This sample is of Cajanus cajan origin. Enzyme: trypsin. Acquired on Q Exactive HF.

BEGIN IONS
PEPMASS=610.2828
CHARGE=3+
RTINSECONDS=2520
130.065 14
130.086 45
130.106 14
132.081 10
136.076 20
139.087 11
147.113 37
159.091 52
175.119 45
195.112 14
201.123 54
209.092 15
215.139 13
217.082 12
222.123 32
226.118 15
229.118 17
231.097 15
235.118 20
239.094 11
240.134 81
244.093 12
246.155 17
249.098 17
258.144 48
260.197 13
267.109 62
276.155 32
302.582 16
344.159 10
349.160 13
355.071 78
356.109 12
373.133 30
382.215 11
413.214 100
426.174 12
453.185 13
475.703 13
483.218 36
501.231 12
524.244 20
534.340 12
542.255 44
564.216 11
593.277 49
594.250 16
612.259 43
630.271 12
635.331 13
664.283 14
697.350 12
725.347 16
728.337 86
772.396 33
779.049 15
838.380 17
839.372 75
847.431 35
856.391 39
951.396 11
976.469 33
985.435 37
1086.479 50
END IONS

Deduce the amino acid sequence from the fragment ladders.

For the precursor at m/z 610.2828 in charge state 3+, the neutral mass is 1827.827 Da.

Here is the y series, read from the C-terminus and starting from water plus a proton (19.018):
y1 147.113: +128.095 = K
y2 276.155: +129.042 = E
y3 413.214: +137.059 = H
y4 542.255: +129.041 = E
y5 728.337: +186.082 = W
y6 856.391: +128.054 = Q
y7 985.435: +129.044 = E
y8 1086.479: +101.044 = T
From: last y ion; to: whole peptide (MH+); difference: 742.35 = an unresolved gap

b series | from N-terminus | start H+ (1.007):
b2 258.144: +257.137 = perhaps E + K, or R + T (order unknown)
b4 501.231: +243.087 = perhaps D + Q, or E + N, or G + W (order unknown)
b5 630.271: +129.040 = E

From b 630.271, y 1086.479 and the neutral mass: 113.09 = L/I

So far the sequence reads [257.137][243.087]ELTEQWEHEK, with masses in place of the unread parts. Read L as L or I.

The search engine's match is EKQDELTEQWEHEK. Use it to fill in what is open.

- EK: calculated 257.138, observed 257.137
- QD: calculated 243.086, observed 243.087
Its calculated mass is 1827.828 Da, and the precursor gives 1827.827.

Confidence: firm, 99%
Explained peaks:
y1-NH3 130.086
y1 147.113
imm. W 159.091
internal LT 215.139
internal TE 231.097
b2-H2O 240.134
internal QD 244.093
internal EH-H2O 249.098
b2 258.144
internal EH 267.109
y2 276.155
internal QDE 373.133
y3 413.214
internal WEH 453.185
b4-H2O 483.218
b4 501.231
y4-H2O 524.244
y4 542.255
b5-H2O 612.259
b5 630.271
b6-H2O 725.347
y5 728.337
y6-H2O 838.380
y6-NH3 839.372
y6 856.391
y7 985.435
y8 1086.479